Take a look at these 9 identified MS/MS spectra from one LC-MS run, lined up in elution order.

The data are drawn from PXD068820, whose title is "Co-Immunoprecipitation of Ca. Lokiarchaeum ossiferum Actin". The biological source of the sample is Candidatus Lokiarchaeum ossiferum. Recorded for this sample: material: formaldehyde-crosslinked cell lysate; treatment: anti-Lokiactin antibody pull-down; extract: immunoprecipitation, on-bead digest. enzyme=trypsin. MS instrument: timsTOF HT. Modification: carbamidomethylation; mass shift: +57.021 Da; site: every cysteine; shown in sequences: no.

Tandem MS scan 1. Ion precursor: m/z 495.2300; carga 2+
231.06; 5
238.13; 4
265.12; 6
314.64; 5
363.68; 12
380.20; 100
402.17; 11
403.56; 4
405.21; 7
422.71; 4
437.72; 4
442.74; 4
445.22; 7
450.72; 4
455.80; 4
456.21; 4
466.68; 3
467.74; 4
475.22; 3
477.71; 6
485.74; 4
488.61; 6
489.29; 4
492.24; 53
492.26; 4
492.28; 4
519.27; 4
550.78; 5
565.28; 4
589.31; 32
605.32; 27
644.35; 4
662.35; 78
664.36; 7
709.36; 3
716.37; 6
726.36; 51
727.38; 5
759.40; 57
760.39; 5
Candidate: DDPGLSTER, probability 0.99
Precursor error: -0.7 ppm
Bond coverage: 6 of 8
Matched peaks: 405.21: y3, 492.24: y4, 605.32: y5, 662.35: y6, 759.40: y7, 380.20: y7^2, 437.72: y8^2, 231.06: b2, 475.22: y4-17

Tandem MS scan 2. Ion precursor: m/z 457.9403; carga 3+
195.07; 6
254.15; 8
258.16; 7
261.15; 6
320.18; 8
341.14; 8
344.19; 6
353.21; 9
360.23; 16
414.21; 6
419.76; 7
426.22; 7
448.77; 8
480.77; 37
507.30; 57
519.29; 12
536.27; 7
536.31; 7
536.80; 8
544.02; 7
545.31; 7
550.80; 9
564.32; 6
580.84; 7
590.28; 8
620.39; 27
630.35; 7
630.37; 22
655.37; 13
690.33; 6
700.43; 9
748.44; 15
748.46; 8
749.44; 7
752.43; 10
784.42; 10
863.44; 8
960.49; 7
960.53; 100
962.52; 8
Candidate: LVAKPDQLFGKR, probability 0.90
Precursor error: -3.2 ppm
Bond coverage: 4 of 11
Matched peaks: 507.30: y4, 254.15: y4^2, 620.39: y5, 748.44: y6, 960.53: y8, 480.77: y8^2, 752.43: b7

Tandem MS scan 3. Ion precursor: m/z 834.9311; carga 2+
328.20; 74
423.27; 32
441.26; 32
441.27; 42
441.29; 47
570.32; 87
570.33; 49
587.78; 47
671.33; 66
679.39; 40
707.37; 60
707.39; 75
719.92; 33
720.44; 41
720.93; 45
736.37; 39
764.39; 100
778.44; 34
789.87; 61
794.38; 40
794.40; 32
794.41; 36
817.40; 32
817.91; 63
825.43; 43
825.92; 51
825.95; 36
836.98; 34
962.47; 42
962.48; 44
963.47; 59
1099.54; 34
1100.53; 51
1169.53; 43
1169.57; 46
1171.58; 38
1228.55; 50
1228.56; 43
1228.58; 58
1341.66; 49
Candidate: AAGKIEHEWFEVPR, probability 0.90
Precursor error: +3.4 ppm
Bond coverage: 5 of 13
Matched peaks: 962.47: y7, 1099.54: y8, 1228.58: y9, 1341.66: y10, 671.33: y10^2, 328.20: b4, 441.29: b5, 570.32: b6, 707.39: b7, 1169.57: b10, 423.27: b5-18, 679.39: a7, 825.92: prec-18^2

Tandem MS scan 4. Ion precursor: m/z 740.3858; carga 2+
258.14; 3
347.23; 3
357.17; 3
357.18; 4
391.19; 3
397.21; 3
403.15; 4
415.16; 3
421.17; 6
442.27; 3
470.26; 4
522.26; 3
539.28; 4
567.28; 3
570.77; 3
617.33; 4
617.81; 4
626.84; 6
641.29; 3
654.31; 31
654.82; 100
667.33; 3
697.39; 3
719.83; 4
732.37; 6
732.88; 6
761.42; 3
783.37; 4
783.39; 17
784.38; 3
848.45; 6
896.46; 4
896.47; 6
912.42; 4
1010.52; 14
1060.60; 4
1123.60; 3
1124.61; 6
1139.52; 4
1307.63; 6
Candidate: LDQLNIYDSASIK, probability 0.90
Precursor error: -3.1 ppm
Bond coverage: 5 of 12
Matched peaks: 347.23: y3, 783.39: y7, 896.47: y8, 1010.52: y9, 1123.60: y10, 357.18: b3, 697.39: b6, 617.33: y11-18^2, 567.28: b5-17

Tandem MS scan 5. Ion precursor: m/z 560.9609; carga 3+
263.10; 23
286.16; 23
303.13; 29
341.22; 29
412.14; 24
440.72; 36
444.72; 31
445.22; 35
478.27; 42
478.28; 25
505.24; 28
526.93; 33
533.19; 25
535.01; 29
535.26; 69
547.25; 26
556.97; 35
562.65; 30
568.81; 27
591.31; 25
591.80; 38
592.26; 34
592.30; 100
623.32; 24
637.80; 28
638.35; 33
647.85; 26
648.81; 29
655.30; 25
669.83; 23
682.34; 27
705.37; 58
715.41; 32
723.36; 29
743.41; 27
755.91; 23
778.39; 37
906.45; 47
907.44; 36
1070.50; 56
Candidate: SALNILYQYHPAYK, probability 0.90
Precursor error: -3.7 ppm
Bond coverage: 6 of 13
Matched peaks: 478.27: y4, 778.39: y6, 906.45: y7, 535.26: y8^2, 591.80: y9^2, 705.37: y11^2, 341.22: int(LNI)

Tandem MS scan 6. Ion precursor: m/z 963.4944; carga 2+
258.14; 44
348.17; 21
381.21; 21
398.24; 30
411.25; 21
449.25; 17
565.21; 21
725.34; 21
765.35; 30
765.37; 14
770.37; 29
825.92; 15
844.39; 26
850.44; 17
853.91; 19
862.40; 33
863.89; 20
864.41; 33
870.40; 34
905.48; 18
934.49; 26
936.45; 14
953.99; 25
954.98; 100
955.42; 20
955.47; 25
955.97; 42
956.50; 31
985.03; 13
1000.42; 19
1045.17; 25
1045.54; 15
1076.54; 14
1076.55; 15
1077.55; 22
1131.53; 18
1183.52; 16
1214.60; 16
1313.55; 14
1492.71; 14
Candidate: GNLLANEHNLFDQAIEK, probability 0.90
Precursor error: +5.2 ppm
Bond coverage: 4 of 16
Matched peaks: 850.44: y7, 1077.55: y9, 398.24: b4, 1076.55: b10, 825.92: b15^2, 258.14: y2-18, 725.34: b13-17^2, 954.98: prec-17^2

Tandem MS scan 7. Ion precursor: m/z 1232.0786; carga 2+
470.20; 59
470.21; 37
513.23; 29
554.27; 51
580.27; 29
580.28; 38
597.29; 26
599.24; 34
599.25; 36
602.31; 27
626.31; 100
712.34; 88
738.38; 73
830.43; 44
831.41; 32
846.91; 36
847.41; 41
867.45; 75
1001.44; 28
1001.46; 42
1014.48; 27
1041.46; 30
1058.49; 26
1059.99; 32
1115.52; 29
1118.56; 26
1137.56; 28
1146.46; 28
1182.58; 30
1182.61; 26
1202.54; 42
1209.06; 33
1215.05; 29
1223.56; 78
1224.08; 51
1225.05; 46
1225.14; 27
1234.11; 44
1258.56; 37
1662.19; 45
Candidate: AYINYLQSNNQEEALLEYCK, probability 0.90
Precursor error: +0.1 ppm
Bond coverage: 6 of 19
Matched peaks: 470.21: y3, 599.25: y4, 712.34: y5, 1001.46: y16^2, 1058.49: y17^2, 738.38: b6, 1223.56: prec-17^2

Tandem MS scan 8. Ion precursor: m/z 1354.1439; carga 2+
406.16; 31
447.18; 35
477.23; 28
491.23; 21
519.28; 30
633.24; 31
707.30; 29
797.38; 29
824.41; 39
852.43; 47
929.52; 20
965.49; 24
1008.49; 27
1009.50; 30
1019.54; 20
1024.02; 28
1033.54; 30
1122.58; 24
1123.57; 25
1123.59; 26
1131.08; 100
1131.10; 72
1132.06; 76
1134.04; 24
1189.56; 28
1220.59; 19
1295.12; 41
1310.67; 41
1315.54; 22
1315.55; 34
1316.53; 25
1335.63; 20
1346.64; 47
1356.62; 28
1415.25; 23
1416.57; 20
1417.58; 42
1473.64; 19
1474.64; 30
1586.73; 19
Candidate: EYLITATDTLIGTGPYYQESNSDR, probability 0.90
Precursor error: +2.6 ppm
Bond coverage: 7 of 23
Matched peaks: 491.23: y4, 707.30: y6, 1315.55: y11, 1473.64: y13, 1586.73: y14, 519.28: b4, 1008.49: b9, 1009.50: b9 M+1, 1474.64: y13 M+1

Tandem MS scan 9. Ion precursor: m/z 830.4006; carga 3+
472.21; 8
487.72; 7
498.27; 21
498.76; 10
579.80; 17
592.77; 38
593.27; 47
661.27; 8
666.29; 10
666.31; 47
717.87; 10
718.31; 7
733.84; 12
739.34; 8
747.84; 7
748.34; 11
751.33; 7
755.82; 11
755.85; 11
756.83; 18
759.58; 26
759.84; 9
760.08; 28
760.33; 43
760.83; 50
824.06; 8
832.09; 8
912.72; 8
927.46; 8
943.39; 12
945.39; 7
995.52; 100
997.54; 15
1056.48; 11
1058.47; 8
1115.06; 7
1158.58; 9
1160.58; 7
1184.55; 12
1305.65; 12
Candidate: VDNHSFNEIQFYPDGAVFVYK, probability 0.90
Precursor error: +4.0 ppm
Bond coverage: 5 of 20
Matched peaks: 995.52: y9, 498.27: y9^2, 1158.58: y10, 579.80: y10^2, 1305.65: y11, 943.39: b8, 472.21: b8^2, 1056.48: b9, 1184.55: b10, 592.77: b10^2, 666.31: b11^2, 747.84: b12^2, 739.34: b12-17^2, 593.27: b10^2 M+1, 748.34: b12^2 M+1